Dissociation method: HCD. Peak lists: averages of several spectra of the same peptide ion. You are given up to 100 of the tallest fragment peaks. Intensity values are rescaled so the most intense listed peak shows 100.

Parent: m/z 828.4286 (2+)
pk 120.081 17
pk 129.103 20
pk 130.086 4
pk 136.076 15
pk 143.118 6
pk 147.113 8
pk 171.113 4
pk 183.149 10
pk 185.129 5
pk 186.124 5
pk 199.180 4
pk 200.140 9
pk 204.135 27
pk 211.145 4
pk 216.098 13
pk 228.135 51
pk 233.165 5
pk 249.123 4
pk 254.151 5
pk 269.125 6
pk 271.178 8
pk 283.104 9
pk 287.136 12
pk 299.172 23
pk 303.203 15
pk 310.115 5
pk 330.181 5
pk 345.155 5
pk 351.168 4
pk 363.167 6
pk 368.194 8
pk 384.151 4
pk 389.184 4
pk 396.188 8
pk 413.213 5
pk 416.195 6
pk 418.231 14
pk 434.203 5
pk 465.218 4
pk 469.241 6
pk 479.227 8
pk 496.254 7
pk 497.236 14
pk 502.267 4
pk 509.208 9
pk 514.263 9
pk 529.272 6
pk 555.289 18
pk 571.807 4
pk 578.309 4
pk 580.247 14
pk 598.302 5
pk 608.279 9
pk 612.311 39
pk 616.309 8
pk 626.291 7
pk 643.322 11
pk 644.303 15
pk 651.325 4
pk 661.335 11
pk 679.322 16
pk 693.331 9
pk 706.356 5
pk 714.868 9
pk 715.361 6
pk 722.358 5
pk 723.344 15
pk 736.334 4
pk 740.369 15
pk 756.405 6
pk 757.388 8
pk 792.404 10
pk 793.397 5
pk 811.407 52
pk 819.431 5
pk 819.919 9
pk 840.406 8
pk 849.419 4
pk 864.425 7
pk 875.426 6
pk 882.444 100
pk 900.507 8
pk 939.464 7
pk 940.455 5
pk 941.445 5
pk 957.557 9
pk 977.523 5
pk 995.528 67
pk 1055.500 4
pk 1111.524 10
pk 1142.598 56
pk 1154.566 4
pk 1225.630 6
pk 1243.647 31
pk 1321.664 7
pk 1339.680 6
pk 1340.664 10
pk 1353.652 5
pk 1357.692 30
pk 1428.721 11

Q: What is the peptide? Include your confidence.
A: GGIANTFIAAQGHDVGK (0.99)

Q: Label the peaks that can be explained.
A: y9 = 882.444, y10 = 995.528, y11 = 1142.598, y8 = 811.407, b3 = 228.135, y6 = 612.311, y12 = 1243.647, y13 = 1357.692, y2 = 204.135, b4 = 299.172, y1-H2O = 129.103, y5 = 555.289, F immonium = 120.081, y3 = 303.203, b7-NH3 = 644.303, y7 = 740.369, y7-NH3 = 723.344, y4 = 418.231, b6-NH3 = 497.236, int NT = 216.098, int ANT = 287.136, y14 = 1428.721, b7 = 661.335, b7-H2O = 643.322, y13-NH3 = 1340.664, b6 = 514.263, a3 = 200.140, y14^2 = 714.868, prec-NH3^2 = 819.919, a4 = 271.178, y1 = 147.113, b8-NH3 = 757.388, b5-NH3 = 396.188, b6-H2O = 496.254, int NTF = 363.167, y12-H2O = 1225.630, y13-H2O = 1339.680, int GI-CO = 143.118, y14^2 M+1 = 715.361, int ANT-H2O = 269.125, b8-H2O = 756.405, y8-H2O = 793.397, b5 = 413.213, int GHD = 310.115, int NTF-H2O = 345.155, y14-NH3^2 = 706.356, y7-H2O = 722.358, int IA = 185.129, y10-H2O = 977.523, b14 = 1353.652, prec-H2O^2 = 819.431, int ANTF = 434.203, y2-H2O = 186.124, int TF = 249.123, y1-NH3 = 130.086, y11^2 = 571.807, int GI = 171.113

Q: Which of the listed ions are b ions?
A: b3, b4, b5, b6, b7 and b14.

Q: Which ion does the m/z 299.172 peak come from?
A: The m/z 299.172 peak is b4, meaning the first 4 residues (GGIA), charge 1+.

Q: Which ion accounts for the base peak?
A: m/z 882.444 represents y9, namely the last 9 residues (AAQGHDVGK), charge 1+.